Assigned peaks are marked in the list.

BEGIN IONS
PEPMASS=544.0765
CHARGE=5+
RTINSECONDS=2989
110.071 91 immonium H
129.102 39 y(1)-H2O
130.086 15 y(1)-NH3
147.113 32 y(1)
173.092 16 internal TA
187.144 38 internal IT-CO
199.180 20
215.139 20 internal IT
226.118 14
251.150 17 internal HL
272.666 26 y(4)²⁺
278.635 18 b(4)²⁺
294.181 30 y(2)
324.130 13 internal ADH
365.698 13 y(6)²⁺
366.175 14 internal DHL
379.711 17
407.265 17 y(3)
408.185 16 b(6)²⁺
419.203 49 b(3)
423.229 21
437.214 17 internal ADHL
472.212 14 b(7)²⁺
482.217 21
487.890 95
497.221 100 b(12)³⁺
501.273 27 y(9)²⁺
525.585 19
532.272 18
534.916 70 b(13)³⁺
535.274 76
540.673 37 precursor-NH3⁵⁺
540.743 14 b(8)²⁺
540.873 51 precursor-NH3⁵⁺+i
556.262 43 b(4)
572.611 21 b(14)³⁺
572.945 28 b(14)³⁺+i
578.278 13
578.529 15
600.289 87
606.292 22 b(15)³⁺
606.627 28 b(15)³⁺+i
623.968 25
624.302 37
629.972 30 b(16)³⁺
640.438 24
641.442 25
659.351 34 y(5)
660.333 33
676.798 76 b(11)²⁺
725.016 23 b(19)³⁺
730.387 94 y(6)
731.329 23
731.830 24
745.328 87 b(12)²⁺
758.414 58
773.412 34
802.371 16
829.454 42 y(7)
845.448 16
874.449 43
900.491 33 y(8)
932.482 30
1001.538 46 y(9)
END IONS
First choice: RFDHMQQHSGQHLITAVADHLFK
Est. probability: 99%
Also possible: none close
Theoretical neutral mass: 2715.3452 Da; Precursor error: +0.3 ppm; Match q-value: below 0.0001; Precursor neutral mass: 2715.346 Da; Order taken from the database: R1-D3, M5-Q6, S9-Q11

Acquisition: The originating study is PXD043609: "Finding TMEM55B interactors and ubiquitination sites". Species: Homo sapiens. Sample conditions: strain: U2OS; material: cells; genotype: overexpression of TMEM55B-GFP; extract: GFP immunoprecipitation, gel bands. enzyme=trypsin. Fragment spectra were generated by HCD and measured on Orbitrap Fusion Lumos.